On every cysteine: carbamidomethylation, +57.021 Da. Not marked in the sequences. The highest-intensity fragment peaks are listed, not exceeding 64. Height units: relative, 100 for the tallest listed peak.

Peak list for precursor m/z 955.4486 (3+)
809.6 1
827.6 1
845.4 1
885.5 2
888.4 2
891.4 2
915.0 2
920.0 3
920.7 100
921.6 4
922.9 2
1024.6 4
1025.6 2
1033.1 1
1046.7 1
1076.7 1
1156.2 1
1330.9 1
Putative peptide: no peptide assigned
Observed mass: 2863.324 Da

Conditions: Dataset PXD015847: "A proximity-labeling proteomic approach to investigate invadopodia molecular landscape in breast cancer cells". The sample analysed here came from Homo sapiens. Sample conditions: strain: MDA-MB-231; material: cells; extract: avidin pulldown of biotinylated proteins. The digest was prepared with trypsin. Tandem mass spectra were obtained on LTQ Orbitrap Velos. Expect fragment mass errors of up to 0.5 m/z.